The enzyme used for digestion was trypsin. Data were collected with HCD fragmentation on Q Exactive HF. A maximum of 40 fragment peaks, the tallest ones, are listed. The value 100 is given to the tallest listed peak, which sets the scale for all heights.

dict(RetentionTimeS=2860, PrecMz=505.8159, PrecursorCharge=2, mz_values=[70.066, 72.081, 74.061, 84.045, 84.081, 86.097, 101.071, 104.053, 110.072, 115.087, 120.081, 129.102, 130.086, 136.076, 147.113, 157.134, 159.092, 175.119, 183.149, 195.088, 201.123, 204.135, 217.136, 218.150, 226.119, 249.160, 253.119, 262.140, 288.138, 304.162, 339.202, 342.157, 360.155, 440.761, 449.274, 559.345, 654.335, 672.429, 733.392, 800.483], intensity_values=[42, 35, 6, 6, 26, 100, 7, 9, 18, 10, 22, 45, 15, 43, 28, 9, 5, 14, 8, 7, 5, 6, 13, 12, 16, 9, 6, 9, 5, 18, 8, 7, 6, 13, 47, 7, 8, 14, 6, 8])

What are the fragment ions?
147.11 [y1 +K]; 218.15 [y2 +A]; 559.35 [y5 +IEV]; 672.43 [y6 +L]; 800.48 [y7 +Q]; 449.27 [y8^2+ +P]; 339.20 [b3 +LPQ]; 129.10 [y1-18]; 130.09 [y1-17]; 201.12 [y2-17]; 440.76 [y8-17^2+]; 183.15 [a2]; 226.12 [int PQ]; 70.07 [immonium P]; 72.08 [immonium V]; 84.05 [immonium E-18]; 84.08 [immonium K-17]; 86.10 [immonium L/I]; 101.07 [immonium Q]

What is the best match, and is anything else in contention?
* LPQLIEVAK: 0.99

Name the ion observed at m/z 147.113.
The annotation at m/z 147.113 is y1, which stands for the last residue (K), charge 1+.

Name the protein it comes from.
3,4-dihydroxy-2-butanone 4-phosphate synthase (ribB, A0A223V127, Maribacter cobaltidurans), residues 187 to 195.

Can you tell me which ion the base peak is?
The ion observed at m/z 86.097 is immonium L/I. It represents the immonium ion of leucine or isoleucine.